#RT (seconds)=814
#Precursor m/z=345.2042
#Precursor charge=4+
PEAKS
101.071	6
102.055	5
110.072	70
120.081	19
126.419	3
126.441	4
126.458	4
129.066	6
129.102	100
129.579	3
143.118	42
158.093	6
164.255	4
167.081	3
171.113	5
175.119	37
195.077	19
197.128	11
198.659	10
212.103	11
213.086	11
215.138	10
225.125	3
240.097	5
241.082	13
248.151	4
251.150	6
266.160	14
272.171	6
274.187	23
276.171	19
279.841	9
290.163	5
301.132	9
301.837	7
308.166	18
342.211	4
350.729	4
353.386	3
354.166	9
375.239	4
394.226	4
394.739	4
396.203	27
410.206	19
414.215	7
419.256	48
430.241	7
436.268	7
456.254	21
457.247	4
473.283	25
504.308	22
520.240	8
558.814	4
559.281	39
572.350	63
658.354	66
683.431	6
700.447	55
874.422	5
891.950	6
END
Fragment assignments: 175.119 = y1 +R, 274.187 = y2 +V, 473.283 = y4 +QA, 572.350 = y5 +V, 700.447 = y6 +K, 350.729 = y6²⁺, 419.256 = y7²⁺ +H, 279.841 = y7³⁺, 504.308 = y9²⁺ +GL, 158.093 = y1-NH3, 456.254 = y4-NH3, 342.211 = y6-NH3²⁺, 240.097 = b2-H2O, 241.082 = b2-NH3, 354.166 = b3-NH3, 410.206 = b4-H2O, 101.071 = a1, 143.118 = int(LG-CO), 171.113 = int(LG), 251.150 = int(LH), 266.160 = int(HK), 436.268 = int(GLHK), 102.055 = imm E, 110.072 = imm H
Matches:
1. QELGLHKVQAVR [very strong]
Modifications: none
Formula: C60H104N20O17
Theoretical neutral mass: 1376.7888 Da
Intensity explained: 52%
Cleavages seen: 7 of 11
Source protein: Peptidase A1 domain-containing protein (SMACR_07843, A0A8S8ZLD4)
Protein's organism: Sordaria macrospora
Order not shown by the fragments: Q1-L3, G4-L5, Q9-A10
Apparently also in the isolation window: VFKVEGTPR, 3+, precursor 344.87. Ions: 272.171 = y2, 375.239 = b3, 430.241 = y4, 559.281 = y5, 658.354 = y6

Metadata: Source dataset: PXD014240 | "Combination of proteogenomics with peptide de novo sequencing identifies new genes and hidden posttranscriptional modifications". This sample is of Sordaria macrospora origin. The enzyme used for digestion was trypsin.